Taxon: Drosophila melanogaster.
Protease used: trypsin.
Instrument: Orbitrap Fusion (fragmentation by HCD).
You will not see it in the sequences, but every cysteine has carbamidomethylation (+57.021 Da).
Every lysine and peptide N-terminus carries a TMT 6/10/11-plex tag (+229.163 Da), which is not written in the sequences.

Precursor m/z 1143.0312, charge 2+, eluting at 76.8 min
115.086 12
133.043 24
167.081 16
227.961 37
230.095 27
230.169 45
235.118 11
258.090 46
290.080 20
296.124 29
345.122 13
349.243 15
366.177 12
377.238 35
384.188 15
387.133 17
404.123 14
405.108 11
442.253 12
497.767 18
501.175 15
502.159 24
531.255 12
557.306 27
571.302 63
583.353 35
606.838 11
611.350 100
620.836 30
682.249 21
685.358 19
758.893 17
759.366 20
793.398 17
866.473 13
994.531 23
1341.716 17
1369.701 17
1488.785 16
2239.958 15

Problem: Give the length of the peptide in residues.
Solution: 17 amino acid residues.

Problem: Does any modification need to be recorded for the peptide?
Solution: No, there is none to report.

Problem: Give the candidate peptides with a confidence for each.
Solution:
- FPHPGTQFVEFSPCENY	very strong

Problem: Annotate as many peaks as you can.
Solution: b3 = 611.350, b8++ = 571.302, internal PC = 258.090, whole tag = 230.169, a3 = 583.353, b1 = 377.238, b9++ = 620.836, y2 = 296.124, internal PC-CO = 230.095, imm C(cam) = 133.043, b7 = 994.531, y5 = 682.249, internal CE = 290.080, b10++ = 685.358, internal PCE = 387.133, b11++ = 758.893, b10 = 1369.701, a10 = 1341.716, b12-H2O++ = 793.398, a1 = 349.243, internal PGTQ = 384.188, internal PCEN = 501.175, internal CEN = 404.123, internal SPC = 345.122, b6 = 866.473, internal PGTQF = 531.255, internal PH = 235.118

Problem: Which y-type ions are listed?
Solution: y2 and y5.